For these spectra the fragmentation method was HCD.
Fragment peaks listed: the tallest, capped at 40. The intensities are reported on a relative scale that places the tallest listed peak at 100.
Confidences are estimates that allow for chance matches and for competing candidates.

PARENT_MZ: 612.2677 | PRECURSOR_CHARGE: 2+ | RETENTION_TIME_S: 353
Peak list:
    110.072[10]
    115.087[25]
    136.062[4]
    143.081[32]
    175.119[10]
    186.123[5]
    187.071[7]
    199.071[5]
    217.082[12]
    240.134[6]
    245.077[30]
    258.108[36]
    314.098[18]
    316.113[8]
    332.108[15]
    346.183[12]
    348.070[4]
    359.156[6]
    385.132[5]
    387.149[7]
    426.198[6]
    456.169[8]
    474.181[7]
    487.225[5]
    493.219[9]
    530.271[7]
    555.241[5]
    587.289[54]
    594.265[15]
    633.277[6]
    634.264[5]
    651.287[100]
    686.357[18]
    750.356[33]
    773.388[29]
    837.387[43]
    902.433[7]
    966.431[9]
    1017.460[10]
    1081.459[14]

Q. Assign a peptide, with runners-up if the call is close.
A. AADESVGTM[Oxidation]GNR
Match probability: 99%

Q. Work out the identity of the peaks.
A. 175.12 y1; 346.18 y3; 493.22 y4; 594.27 y5; 651.29 y6; 750.36 y7; 837.39 y8; 966.43 y9; 1081.46 y10; 143.08 b2; 258.11 b3; 387.15 b4; 474.18 b5; 530.27 y5-CH4SO; 587.29 y6-CH4SO; 633.28 y6-H2O; 634.26 y6-NH3; 686.36 y7-CH4SO; 773.39 y8-CH4SO; 902.43 y9-CH4SO; 1017.46 y10-CH4SO; 456.17 b5-H2O; 555.24 b6-H2O; 115.09 a2; 359.16 a4; 187.07 int AD; 199.07 int ES-H2O; 217.08 int ES; 245.08 int DE; 314.10 int DES-H2O; 316.11 int ADE; 332.11 int DES

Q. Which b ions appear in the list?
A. b2, b3, b4 and b5.